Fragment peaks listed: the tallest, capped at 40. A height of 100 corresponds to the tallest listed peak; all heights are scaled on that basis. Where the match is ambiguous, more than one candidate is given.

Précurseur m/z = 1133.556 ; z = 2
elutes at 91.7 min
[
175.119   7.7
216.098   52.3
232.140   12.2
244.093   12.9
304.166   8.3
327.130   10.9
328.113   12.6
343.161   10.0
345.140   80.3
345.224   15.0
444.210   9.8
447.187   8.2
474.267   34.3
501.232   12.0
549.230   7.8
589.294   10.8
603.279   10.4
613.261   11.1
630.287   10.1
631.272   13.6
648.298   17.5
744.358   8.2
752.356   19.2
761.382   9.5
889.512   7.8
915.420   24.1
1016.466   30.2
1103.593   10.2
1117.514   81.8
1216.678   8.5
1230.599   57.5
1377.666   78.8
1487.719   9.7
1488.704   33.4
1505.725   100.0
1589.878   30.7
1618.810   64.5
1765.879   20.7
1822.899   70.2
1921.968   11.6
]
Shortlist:
1. TNEVGFIQFITTYYDELGR (high, 99%)
Modified residues: none; Calculated monoisotopic mass: 2265.0954 Da; Bond coverage: 17 of 18; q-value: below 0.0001; Protein match: Protein transport protein SEC23 (EHI_008730, A0A8U0WPW4); Position in protein: 433-451; Species: Entamoeba histolytica; Residues whose order the peaks leave open: T1-N2
Fragment ions: 175.119 y_1, 216.098 b_2, 232.140 y_2, 244.093 internal NE, 304.166 internal VGF, 327.130 b_3-H2O, 328.113 b_3-NH3, 343.161 internal NEV, 345.140 b_3, 345.224 y_3, 444.210 b_4, 474.267 y_4, 501.232 b_5, 589.294 y_5, 630.287 b_6-H2O, 631.272 b_6-NH3, 648.298 b_6, 744.358 b_7-NH3, 752.356 y_6, 761.382 b_7, 915.420 y_7, 1016.466 y_8, 1117.514 y_9, 1230.599 y_10, 1377.666 y_11, 1487.719 y_12-H2O, 1488.704 y_12-NH3, 1505.725 y_12, 1618.810 y_13, 1765.879 y_14, 1822.899 y_15, 1921.968 y_16
Likely interfering peptide: EAGSFGEPLYLDVATTLLDAGK, 2+, precursor 1134.07. Ions: 549.230 b_6, 1103.593 y_11, 1216.678 y_12, 1589.878 y_15

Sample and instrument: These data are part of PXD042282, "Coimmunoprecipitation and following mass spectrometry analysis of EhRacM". This sample is of Entamoeba histolytica HM-1:IMSS origin. Digested with trypsin. Instrument for these spectra: Orbitrap Fusion Lumos.